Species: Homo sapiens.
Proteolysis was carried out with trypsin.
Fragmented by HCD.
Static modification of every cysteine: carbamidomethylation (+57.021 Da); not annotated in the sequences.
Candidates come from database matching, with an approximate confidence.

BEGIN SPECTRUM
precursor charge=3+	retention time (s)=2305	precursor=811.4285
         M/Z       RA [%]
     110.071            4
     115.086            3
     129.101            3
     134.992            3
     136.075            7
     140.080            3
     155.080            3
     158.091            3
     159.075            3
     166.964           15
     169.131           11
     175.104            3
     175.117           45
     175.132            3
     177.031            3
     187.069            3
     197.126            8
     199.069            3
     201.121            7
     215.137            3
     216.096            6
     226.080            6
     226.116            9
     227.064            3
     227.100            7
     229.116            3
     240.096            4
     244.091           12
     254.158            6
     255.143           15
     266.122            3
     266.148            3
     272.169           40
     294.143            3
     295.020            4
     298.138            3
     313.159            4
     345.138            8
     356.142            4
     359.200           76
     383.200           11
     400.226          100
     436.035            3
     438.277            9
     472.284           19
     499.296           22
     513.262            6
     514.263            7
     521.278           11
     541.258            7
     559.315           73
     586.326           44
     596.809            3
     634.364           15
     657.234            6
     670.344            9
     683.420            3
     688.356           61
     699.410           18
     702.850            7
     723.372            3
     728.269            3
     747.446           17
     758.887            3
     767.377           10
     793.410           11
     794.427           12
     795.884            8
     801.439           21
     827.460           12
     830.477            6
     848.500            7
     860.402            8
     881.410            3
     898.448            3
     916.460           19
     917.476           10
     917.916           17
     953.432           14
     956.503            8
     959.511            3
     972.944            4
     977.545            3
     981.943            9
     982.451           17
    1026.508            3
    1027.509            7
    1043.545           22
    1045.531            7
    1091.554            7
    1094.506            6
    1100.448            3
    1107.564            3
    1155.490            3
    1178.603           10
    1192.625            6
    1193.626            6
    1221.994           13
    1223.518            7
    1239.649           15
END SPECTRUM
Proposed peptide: AAIHQILTENTPVSEQLSVPQR via the M+1 peak, strong, 85%; another sequence or form, very weak, 15%
Elemental formula: C105H175N31O35; Bond coverage: 14 of 21; From protein: Tudor and KH domain-containing protein (TDRKH, Q9Y2W6); Position in protein: 113-134; Organism: Homo sapiens; Order not shown by the fragments: A1-Q5, N10-T11, P12-V13, P20-Q21
Fragment annotation: 175.117: y1, 400.226: y3, 499.296: y4, 586.326: y5, 699.410: y6, 827.460: y7, 956.503: y8, 1043.545: y9, 1239.649: y11, 521.278: b5, 634.364: b6, 747.446: b7, 848.500: b8, 977.545: b9, 1192.625: b11, 596.809: b11++, 158.091: y1-NH3, 383.200: y3-NH3, 1026.508: y9-NH3, 513.262: y9-H2O++, 830.477: b8-H2O, 959.511: b9-H2O, 115.086: a2, 345.138: internal TEN, 541.258: internal PVSEQ, 110.071: Imm-H, 1027.509: y9-NH3 isotope, 1193.626: b11 isotope